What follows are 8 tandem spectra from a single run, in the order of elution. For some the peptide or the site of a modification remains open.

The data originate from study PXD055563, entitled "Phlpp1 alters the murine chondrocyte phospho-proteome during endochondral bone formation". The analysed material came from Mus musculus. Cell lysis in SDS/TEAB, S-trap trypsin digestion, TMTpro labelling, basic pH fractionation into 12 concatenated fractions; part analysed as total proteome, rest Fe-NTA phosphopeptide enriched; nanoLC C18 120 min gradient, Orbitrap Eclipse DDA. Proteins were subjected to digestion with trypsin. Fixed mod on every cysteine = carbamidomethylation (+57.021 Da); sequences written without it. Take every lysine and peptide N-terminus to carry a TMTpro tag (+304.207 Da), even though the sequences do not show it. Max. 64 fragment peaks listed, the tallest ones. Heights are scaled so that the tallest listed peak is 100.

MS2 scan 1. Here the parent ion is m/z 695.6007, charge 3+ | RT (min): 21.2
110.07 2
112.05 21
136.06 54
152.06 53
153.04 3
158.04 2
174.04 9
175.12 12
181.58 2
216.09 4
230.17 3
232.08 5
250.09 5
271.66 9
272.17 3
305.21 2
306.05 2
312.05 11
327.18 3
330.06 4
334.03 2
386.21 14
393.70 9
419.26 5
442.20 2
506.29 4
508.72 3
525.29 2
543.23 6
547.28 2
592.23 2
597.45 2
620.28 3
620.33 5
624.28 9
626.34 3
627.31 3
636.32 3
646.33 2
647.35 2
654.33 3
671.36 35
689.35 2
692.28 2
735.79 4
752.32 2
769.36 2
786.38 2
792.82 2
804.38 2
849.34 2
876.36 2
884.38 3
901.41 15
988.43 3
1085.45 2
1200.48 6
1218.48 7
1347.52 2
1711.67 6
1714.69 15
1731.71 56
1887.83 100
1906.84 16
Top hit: NSNS(+79.97)DS(+79.97)DDDERPNR
How sure: almost certain
Close rivals: none found
Formula: C67[13C]7H120N24[15N]2O40P2 | Monoisotopic mass: 2083.7806 Da | Bond coverage: 10 of 13 | Organism: Mus musculus
Ion assignments:
mz,ion
175.12,y1
386.21,y3
271.66,y4++
671.36,y5
786.38,y6
393.70,y6++
901.41,y7
508.72,y8++
419.26,b1
506.29,b2
620.33,b3
525.29,y4-NH3
654.33,y5-NH3
327.18,y5-H2O++
769.36,y6-NH3
884.38,y7-NH3
442.20,y7-H2O++
1085.45,y9-H3PO4
543.23,y9-H3PO4++
1200.48,y10-H3PO4
689.35,b4-H3PO4
804.38,b5-H3PO4
305.21,tag ion

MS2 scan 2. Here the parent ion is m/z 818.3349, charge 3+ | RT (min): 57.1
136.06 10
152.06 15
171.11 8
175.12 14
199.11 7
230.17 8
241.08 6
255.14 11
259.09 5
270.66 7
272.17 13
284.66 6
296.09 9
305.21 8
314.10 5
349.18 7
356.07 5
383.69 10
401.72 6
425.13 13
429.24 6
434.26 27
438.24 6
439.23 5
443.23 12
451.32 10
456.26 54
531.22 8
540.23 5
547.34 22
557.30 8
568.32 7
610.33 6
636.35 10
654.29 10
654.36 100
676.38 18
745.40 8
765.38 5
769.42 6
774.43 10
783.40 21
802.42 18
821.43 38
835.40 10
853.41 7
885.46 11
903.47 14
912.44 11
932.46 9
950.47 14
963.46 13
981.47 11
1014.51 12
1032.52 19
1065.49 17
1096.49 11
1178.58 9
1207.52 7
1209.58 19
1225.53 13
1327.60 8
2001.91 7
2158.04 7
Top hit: ELES(+79.97)GTEES(+79.97)DEEPTPSPR
How sure: highly likely
Close rivals: none found
Formula: C88[13C]7H152N22[15N]2O47P2 | Monoisotopic mass: 2451.9892 Da | Bond coverage: 10 of 17
Ion assignments:
mz,ion
175.12,y1
272.17,y2
456.26,y4
557.30,y5
654.36,y6
783.40,y7
912.44,y8
434.26,b1
547.34,b2
676.38,b3
255.14,y2-NH3
438.24,y4-H2O
439.23,y4-NH3
636.35,y6-H2O
765.38,y7-H2O
383.69,y7-NH3++
1096.49,y10-H3PO4
1225.53,y11-H3PO4
745.40,b4-H3PO4
802.42,b5-H3PO4
903.47,b6-H3PO4
1032.52,b7-H3PO4
171.11,int PT-CO
199.11,int PT
241.08,int EE-H2O
259.09,int EE
305.21,tag ion

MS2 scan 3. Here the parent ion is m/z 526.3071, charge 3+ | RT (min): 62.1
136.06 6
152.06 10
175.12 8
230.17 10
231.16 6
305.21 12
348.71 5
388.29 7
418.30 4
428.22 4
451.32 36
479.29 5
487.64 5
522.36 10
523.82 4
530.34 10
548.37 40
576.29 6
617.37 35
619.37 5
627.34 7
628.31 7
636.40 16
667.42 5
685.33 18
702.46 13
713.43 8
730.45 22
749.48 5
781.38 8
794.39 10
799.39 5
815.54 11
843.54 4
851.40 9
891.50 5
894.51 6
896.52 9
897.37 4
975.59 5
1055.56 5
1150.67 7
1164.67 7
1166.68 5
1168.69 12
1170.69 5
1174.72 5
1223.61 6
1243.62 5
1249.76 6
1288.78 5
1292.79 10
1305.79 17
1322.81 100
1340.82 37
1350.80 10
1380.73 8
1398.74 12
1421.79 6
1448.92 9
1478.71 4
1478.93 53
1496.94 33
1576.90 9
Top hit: RS(+79.97)SLLNAK
How sure: highly likely
Close rivals: RSS(+79.97)LLNAK - less likely
Too few site-determining ions to place the modification firmly.
Formula: C53[13C]14H120N15[15N]4O21P | Monoisotopic mass: 1575.8995 Da | Bond coverage: 6 of 7 | Organism: Mus musculus
Ion assignments (best match):
mz,ion
451.32,y1
522.36,y2
636.40,y3
749.48,y4
231.16,b1++
628.31,b2
1055.56,b6
619.37,y3-NH3
530.34,b2-H3PO4
617.37,b3-H3PO4
730.45,b4-H3PO4
843.54,b5-H3PO4
479.29,b6-H3PO4++
1576.90,precursor
305.21,tag ion

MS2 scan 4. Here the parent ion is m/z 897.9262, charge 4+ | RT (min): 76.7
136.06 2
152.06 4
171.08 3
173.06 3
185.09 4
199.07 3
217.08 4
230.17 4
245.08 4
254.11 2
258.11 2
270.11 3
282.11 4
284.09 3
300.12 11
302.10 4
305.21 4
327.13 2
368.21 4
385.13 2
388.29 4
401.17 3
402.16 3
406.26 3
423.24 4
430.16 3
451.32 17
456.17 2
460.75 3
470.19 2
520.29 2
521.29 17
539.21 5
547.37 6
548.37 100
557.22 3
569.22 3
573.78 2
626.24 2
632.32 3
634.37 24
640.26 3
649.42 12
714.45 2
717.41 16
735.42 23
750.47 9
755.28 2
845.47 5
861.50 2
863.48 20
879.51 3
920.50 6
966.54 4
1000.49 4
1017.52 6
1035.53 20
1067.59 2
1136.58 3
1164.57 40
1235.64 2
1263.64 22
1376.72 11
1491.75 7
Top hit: TDLTQGDEVIDTTS(+79.97)EAGETSSTSETTPK
How sure: less likely
Close rivals: TDLTQGDEVIDTTSEAGETS(+79.97)STSETTPK - less likely; TDLTQGDEVIDTT(+79.97)SEAGETSSTSETTPK - less likely; TDLTQGDEVIDTTSEAGETSS(+79.97)TSETTPK - less likely
Too few site-determining ions to place the modification firmly.
Ion assignments (best match):
mz,ion
451.32,y1
548.37,y2
649.42,y3
750.47,y4
879.51,y5
966.54,y6
1067.59,y7
406.26,b1
521.29,b2
634.37,b3
735.42,b4
863.48,b5
920.50,b6
1035.53,b7
1164.57,b8
1263.64,b9
1376.72,b10
1491.75,b11
861.50,y5-H2O
1000.49,y17-H3PO4++
717.41,b4-H2O
845.47,b5-H2O
1017.52,b7-H2O
1136.58,a8
1235.64,a9
173.06,int GD
199.07,int DT-H2O
217.08,int DT
245.08,int DE
258.11,int EAG
284.09,int GDE-H2O
302.10,int GDE
401.17,int GDEV
402.16,int TQGD
430.16,int QGDE
305.21,tag ion

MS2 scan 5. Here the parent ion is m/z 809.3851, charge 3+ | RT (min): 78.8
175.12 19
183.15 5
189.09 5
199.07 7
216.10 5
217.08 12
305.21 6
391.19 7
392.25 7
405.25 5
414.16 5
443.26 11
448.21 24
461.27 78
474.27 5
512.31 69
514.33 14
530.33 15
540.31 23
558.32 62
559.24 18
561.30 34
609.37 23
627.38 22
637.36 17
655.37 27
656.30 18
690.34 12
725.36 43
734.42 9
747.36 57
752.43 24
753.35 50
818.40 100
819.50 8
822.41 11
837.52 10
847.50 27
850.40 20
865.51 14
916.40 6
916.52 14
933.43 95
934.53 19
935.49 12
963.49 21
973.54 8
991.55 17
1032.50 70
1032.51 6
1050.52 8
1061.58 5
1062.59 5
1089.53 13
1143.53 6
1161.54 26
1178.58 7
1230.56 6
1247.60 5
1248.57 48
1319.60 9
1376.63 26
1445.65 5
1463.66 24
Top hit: SS(+79.97)PPPLSGASEVDAGELGSER
How sure: almost certain
Close rivals: none found
Formula: C92[13C]7H162N25[15N]2O41P | Monoisotopic mass: 2425.1335 Da | Bond coverage: 19 of 20 | Organism: Mus musculus
Ion assignments:
mz,ion
175.12,y1
391.19,y3
448.21,y4
561.30,y5
690.34,y6
747.36,y7
818.40,y8
933.43,y9
1032.50,y10
1161.54,y11
1248.57,y12
1319.60,y13
1376.63,y14
1463.66,y15
392.25,b1
559.24,b2
656.30,b3
753.35,b4
850.40,b5
963.49,b6
1050.52,b7
1178.58,b9
216.10,y4-NH3++
916.40,y9-NH3
1143.53,y11-H2O
1230.56,y12-H2O
1445.65,y15-H2O
461.27,b2-H3PO4
558.32,b3-H3PO4
655.37,b4-H3PO4
752.43,b5-H3PO4
865.51,b6-H3PO4
1032.51,b7-H2O
1089.53,b8-H2O
1247.60,b10-H2O
725.36,a4
822.41,a5
935.49,a6
189.09,int SE-CO
199.07,int SE-H2O
217.08,int SE
405.25,int PPPL
305.21,tag ion

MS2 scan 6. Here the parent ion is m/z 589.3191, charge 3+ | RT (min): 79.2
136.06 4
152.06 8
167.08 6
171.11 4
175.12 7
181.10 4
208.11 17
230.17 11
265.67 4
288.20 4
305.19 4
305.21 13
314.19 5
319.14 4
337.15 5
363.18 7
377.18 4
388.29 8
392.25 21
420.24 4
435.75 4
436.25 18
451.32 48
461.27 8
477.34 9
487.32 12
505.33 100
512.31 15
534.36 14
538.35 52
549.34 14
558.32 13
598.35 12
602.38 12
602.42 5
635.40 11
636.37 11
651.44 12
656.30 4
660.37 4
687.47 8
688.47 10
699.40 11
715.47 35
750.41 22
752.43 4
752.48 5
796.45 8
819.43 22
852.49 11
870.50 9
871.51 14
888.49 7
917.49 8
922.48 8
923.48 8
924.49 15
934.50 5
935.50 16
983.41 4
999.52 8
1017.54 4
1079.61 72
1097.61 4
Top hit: MLSNS(+79.97)PTISK
How sure: almost certain
Close rivals: none found
Formula: C61[13C]14H131N14[15N]4O25PS | Monoisotopic mass: 1764.9342 Da | Bond coverage: 8 of 9 | Organism: Mus musculus
Ion assignments:
mz,ion
451.32,y1
538.35,y2
651.44,y3
752.48,y4
436.25,b1
549.34,b2
636.37,b3
750.41,b4
819.43,b5-H3PO4
1017.54,b7-H3PO4
305.21,tag ion

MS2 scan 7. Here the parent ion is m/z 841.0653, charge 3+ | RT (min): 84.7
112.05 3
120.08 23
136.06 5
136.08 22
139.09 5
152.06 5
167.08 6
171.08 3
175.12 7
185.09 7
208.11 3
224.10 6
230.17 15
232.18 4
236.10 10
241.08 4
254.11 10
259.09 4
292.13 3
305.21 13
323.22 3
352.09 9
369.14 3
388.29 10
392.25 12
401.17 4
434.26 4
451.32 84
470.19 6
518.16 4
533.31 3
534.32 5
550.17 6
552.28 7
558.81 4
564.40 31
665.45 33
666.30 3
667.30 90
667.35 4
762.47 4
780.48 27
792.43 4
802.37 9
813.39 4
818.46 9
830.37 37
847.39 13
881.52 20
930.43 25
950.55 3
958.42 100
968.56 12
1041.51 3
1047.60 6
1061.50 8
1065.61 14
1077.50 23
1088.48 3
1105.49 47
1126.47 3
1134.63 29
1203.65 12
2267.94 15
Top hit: SCDYQFPSS(+79.97)PSTDTLK
How sure: highly likely
Close rivals: SCDYQFPS(+79.97)SPSTDTLK - less likely
Too few site-determining ions to place the modification firmly.
Formula: C94[13C]14H168N21[15N]4O39PS | Monoisotopic mass: 2520.1741 Da | Bond coverage: 13 of 15 | Organism: Mus musculus
Ion assignments (best match):
mz,ion
451.32,y1
564.40,y2
665.45,y3
780.48,y4
881.52,y5
968.56,y6
1065.61,y7
533.31,y7++
392.25,b1
552.28,b2
667.30,b3
830.37,b4
958.42,b5
1105.49,b6
762.47,y4-H2O
950.55,y6-H2O
1047.60,y7-H2O
1134.63,y8-H3PO4
1088.48,b6-NH3
802.37,a4
930.43,a5
1077.50,a6
167.08,int PS-H2O
185.09,int PS
292.13,int YQ
352.09,int PSS(+79.97)
401.17,int PSTD
120.08,imm F
136.08,imm Y
305.21,tag ion

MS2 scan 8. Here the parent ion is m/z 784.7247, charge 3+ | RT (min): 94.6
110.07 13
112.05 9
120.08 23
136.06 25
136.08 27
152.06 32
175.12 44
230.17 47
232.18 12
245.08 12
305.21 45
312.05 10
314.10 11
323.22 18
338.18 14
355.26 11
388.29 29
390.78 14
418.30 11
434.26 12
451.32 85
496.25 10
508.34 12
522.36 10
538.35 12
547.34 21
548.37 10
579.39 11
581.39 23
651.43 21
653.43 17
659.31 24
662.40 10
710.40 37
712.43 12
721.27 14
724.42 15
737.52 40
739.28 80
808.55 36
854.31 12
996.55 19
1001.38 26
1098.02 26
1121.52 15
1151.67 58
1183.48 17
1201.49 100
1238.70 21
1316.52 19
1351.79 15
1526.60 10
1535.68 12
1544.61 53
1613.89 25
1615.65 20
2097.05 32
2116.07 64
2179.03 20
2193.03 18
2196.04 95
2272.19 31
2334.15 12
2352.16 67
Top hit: KAPMDSLFDY(+79.97)GTYR
How sure: almost certain
Close rivals: none found
Formula: C91[13C]14H161N20[15N]4O32PS | Monoisotopic mass: 2351.1518 Da | Bond coverage: 11 of 13 | Organism: Mus musculus
Ion assignments:
mz,ion
175.12,y1
338.18,y2
496.25,y4
739.28,y5
854.31,y6
1001.38,y7
1201.49,y9
1316.52,y10
1544.61,y12
1615.65,y13
737.52,b1
808.55,b2
1151.67,b5
1238.70,b6
1351.79,b7
1613.89,b9
721.27,y5-H2O
1183.48,y9-H2O
1526.60,y12-H2O
2352.16,precursor
120.08,imm F
136.08,imm Y
305.21,tag ion